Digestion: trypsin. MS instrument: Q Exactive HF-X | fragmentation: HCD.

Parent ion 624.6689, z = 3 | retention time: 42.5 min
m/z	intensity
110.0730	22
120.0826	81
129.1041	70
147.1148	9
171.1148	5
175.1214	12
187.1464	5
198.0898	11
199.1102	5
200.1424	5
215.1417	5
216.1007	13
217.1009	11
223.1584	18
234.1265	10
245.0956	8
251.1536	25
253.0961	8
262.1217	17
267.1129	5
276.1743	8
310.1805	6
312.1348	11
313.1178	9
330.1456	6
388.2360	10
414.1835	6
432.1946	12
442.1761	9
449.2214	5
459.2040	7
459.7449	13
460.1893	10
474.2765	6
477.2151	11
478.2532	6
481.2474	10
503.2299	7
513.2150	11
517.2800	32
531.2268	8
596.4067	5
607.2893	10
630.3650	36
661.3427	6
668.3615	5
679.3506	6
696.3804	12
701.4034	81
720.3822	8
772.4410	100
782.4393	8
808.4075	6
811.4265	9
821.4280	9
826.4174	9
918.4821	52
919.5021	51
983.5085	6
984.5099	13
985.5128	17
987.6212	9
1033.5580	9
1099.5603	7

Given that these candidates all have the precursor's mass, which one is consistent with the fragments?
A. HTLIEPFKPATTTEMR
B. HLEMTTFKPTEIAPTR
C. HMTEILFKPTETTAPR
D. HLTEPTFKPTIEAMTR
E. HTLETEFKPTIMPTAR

Final answer: D, HLTEPTFKPTIEAMTR.

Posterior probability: 99%
Assigned peaks:
imm(H) 110.0730
imm(F) 120.0826
y1 175.1214
a2 223.1584
b2 251.1536
y8++ 459.7449
internal PTFK 474.2765
y4 478.2532
b4 481.2474
b9-H2O++ 517.2800
y5 607.2893
b6-H2O 661.3427
b6 679.3506
y12++ 696.3804
y6 720.3822
b7-H2O 808.4075
y14++ 811.4265
y7 821.4280
b7 826.4174
y8 918.4821
b9-H2O 1033.5580